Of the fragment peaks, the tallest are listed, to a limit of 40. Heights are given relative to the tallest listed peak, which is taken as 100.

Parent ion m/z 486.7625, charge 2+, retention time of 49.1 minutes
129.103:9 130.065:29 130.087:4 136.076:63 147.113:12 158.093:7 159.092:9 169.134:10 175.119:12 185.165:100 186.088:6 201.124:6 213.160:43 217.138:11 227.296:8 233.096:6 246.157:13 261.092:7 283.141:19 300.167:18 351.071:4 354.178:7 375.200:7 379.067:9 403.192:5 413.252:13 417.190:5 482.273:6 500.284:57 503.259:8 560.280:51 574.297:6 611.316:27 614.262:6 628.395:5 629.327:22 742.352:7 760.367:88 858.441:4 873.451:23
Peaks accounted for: 147.11 y1, 300.17 y2, 413.25 y3, 500.28 y4, 629.33 y5, 760.37 y6, 873.45 y7, 213.16 b2, 560.28 b5, 129.10 y1-H2O, 130.09 y1-NH3, 283.14 y2-NH3, 482.27 y4-H2O, 611.32 y5-H2O, 742.35 y6-H2O, 185.17 a2, 201.12 int. SI, 233.10 int. ME-CO, 261.09 int. ME, 354.18 int. SIH[+15.9949]
Likeliest peptide: VLMESIH[+15.9949]K, 90%
Modified residues: oxidation on H7; Calculated mass: 971.5110 Da; Error: -0.6 ppm; Bond coverage: 7 of 7; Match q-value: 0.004

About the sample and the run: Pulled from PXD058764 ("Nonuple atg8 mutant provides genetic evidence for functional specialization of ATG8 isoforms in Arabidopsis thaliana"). The sample comes from Arabidopsis thaliana. Sample conditions: strain: Col-0; material: seedlings, 7-day-old; extract: streptavidin pull-down of biotinylated proteins, on-bead trypsin digest. The protease used was trypsin. The spectra come from Orbitrap Exploris 480, and fragmentation was by HCD.